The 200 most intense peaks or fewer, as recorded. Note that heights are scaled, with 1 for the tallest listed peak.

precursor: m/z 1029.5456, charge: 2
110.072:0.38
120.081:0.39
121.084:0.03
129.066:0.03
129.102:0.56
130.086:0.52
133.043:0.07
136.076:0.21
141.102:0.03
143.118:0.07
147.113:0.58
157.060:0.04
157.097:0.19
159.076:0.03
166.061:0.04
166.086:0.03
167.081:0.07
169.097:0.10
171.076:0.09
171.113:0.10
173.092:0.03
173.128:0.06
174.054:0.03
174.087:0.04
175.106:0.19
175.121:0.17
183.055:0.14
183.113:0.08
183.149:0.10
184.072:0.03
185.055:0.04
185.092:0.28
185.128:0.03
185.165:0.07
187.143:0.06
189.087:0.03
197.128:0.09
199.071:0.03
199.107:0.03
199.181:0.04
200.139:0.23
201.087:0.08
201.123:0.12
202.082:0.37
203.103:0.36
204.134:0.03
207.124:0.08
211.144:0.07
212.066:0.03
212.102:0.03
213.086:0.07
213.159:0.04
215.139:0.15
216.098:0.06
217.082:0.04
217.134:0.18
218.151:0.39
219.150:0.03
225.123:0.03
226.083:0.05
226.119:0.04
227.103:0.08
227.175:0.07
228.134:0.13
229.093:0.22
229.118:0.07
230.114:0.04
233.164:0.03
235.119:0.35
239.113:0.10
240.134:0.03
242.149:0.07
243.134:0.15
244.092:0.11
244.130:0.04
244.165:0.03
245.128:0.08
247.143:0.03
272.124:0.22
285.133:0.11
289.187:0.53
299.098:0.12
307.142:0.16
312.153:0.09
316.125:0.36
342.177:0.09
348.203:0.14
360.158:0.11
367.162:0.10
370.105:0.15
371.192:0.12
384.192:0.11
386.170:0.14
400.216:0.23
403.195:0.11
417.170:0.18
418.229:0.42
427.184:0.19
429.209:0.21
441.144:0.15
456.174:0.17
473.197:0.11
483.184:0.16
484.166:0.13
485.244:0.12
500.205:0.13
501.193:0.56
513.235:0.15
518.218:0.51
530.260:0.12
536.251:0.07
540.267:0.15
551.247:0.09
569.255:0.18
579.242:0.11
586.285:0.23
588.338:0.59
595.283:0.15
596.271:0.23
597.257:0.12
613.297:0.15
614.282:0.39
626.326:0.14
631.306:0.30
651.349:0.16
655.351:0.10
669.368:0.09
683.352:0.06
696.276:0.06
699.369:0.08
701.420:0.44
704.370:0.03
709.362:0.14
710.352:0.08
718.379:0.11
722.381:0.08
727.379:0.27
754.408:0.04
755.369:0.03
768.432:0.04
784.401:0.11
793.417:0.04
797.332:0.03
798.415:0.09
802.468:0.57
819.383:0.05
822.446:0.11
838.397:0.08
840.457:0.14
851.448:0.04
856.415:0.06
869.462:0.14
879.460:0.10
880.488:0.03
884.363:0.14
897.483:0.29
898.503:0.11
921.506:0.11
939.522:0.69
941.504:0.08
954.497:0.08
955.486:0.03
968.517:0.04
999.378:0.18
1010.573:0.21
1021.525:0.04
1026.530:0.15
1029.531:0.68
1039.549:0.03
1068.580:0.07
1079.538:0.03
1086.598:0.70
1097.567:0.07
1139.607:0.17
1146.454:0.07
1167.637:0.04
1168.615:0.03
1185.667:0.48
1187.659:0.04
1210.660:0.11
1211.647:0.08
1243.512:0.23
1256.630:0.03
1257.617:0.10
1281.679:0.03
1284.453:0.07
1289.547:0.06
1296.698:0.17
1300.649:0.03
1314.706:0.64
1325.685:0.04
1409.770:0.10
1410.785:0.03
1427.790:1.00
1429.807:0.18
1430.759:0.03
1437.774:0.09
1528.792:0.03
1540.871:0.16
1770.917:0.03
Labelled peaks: imm(H) at 110.072 | imm(F) at 120.081 | imm(F) isotope at 121.084 | y1-H2O at 129.102 | y1-NH3 at 130.086 | internal LG-CO at 143.118 | y1 at 147.113 | internal TS-H2O at 171.076 | internal LG at 171.113 | internal EA-CO at 173.092 | internal SN-CO at 174.087 | a2 at 175.106 | internal SN-H2O at 184.072 | b2-H2O at 185.092 | internal TL-CO at 187.143 | internal TS at 189.087 | internal TL-H2O at 197.128 | internal IL-CO at 199.181 | y2-H2O at 200.139 | internal EA at 201.087 | y2-NH3 at 201.123 | internal SN at 202.082 | b2 at 203.103 | internal TL at 215.139 | y2 at 218.151 | internal VF-CO at 219.150 | internal LE-H2O at 225.123 | internal IL at 227.175 | internal NI at 228.134 | internal NN at 229.093 | internal EV at 229.118 | internal HT at 239.113 | internal LE at 243.134 | internal VF at 247.143 | b3-H2O at 272.124 | internal FH at 285.133 | y3 at 289.187 | internal SNN at 316.125 | internal NNI at 342.177 | internal GIEA at 371.192 | b4-H2O at 386.170 | y4-H2O at 400.216 | internal TSNN at 417.170 | y4 at 418.229 | internal SNNI at 429.209 | b5-H2O at 500.205 | b5-NH3 at 501.193 | b5 at 518.218 | y6 at 588.338 | b6-H2O at 613.297 | b6-NH3 at 614.282 | b6 at 631.306 | y7 at 701.420 | b13-NH3 2+ at 727.379 | y8 at 802.468 | b8-NH3 at 856.415 | y9-H2O at 921.506 | y9 at 939.522 | b9-H2O at 954.497 | b9-NH3 at 955.486 | y10-H2O at 1068.580 | y10 at 1086.598 | y11-H2O at 1167.637 | y11 at 1185.667 | b11 at 1256.630 | y12-H2O at 1296.698 | y12 at 1314.706 | y13-H2O at 1409.770 | y13-H2O isotope at 1410.785 | y13 at 1427.790 | y14 at 1540.871
Ranked matches:
1. TTSNNILEVFHTLGIEAAK (near certain, 99%)
Modified residues: none; Chemical formula: C91H148N24O30; Theoretical neutral mass: 2057.0793 Da; Intensity explained: 58%; Bond coverage: 14 of 18; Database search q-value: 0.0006; Source protein: DNA-directed RNA polymerase subunit (LOC118275698, A0A9R0DDX0); Protein's organism: Spodoptera frugiperda; Observed mass: 2057.077 Da

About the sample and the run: Species in the dataset: Spodoptera frugiperda and Trichoplusia ni. Conditions of this sample: strain: Sf21; material: cells; extract: tryptic peptides, high pH reversed-phase prefractionated; method: MaxQuant Andromeda peak list, HCD FTMS. Protein digestion was performed with trypsin. Where isotope peaks gave a fragment's charge, it was converted to its singly charged m/z.